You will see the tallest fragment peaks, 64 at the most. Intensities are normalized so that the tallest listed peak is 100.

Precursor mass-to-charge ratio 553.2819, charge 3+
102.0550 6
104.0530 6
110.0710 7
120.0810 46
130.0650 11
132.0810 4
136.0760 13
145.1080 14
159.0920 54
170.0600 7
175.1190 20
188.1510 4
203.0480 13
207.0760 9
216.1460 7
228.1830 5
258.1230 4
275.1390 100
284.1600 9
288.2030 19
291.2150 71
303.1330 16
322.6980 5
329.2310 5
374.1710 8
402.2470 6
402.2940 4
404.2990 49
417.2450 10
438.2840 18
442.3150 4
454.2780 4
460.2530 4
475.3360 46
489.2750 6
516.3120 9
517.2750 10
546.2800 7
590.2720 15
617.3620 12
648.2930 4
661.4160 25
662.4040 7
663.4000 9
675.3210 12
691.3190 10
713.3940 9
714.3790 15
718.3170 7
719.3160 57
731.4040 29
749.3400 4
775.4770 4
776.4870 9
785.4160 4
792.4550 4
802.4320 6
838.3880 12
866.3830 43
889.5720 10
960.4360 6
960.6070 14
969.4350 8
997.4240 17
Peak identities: 291.2150: y1 +K[iTRAQ4plex], 404.2990: y2 +L, 475.3360: y3 +A, 661.4160: y4 +W, 792.4550: y5 +M, 203.0480: b1 +[Acetyl]-C[Carbamidomethyl], 590.2720: b3 +DK[iTRAQ4plex], 719.3160: b4 +E, 866.3830: b5 +F, 997.4240: b6 +M, 322.6980: y4-NH3^2+, 691.3190: a4, 838.3880: a5, 969.4350: a6, 258.1230: int WA, 402.2470: int K[iTRAQ4plex]E, 517.2750: int DK[iTRAQ4plex]E, 102.0550: imm(E), 104.0530: imm(M), 120.0810: imm(F), 159.0920: imm(W), 145.1080: intact tag
Peptide: [Acetyl]-C[Carbamidomethyl]DK[iTRAQ4plex]EFMWALK[iTRAQ4plex] [0.99]
Chemical formula: C70[13C]6H116N16[15N]2O19S2
Calculated monoisotopic mass: 1656.8248 Da
Cleavages seen: 8 of 9
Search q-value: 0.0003
Protein match: Myotrophin (Mtpn, P62774)
Species: Mus musculus
Order not fixed by the main ion series: D2-K3

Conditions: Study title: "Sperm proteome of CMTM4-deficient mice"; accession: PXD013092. The origin of the sample is Mus musculus. Protease used: trypsin. Analysis was carried out on Q Exactive.